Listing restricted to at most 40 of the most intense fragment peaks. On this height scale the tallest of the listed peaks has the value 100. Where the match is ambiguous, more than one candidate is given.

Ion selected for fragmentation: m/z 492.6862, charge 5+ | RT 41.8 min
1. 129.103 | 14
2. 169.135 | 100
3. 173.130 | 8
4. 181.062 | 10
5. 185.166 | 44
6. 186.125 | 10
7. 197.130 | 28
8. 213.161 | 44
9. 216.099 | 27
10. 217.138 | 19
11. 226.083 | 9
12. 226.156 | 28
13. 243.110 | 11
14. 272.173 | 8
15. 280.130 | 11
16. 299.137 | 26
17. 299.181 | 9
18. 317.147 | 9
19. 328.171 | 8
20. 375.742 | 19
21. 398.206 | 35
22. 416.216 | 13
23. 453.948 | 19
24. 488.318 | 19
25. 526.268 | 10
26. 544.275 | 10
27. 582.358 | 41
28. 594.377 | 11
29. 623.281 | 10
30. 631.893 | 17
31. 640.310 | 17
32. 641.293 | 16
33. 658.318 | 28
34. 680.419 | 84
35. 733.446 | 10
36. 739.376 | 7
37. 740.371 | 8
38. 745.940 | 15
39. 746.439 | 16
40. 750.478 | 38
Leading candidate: SQTVQNVVLMPVSTPKPPKRPR
Reliability: confident
Modifications: none | Elemental formula: C108H187N33O30S | Calculated mass: 2458.3842 Da | Mass error: +4.2 ppm | Share of listed intensity explained: 86% | Taxon: Homo sapiens | Order taken from the database: S1-Q2, V7-L9, S13-T14, P15-K16, P17-R20, P21-R22
Peak identities: int PV-CO 169.14, int VL-CO 185.17, int PV 197.13, int VL 213.16, b2+ 216.10, int PK 226.16, int QN 243.11, y2+ 272.17, b3-H2O+ 299.14, b3+ 317.15, int MPV 328.17, y6++ 375.74, b4-H2O+ 398.21, b4+ 416.22, y12+++ 453.95, y8++ 488.32, b5-H2O+ 526.27, b5+ 544.28, y10++ 582.36, y11++ 631.89, b6-H2O+ 640.31, b6-NH3+ 641.29, b6+ 658.32, y12++ 680.42, y6-NH3+ 733.45, b7-H2O+ 739.38, y13++ 745.94, y13++ isotope 746.44, y6+ 750.48

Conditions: The sample originates from Homo sapiens. Enzymatic digestion was performed using trypsin. The fragments were produced by HCD.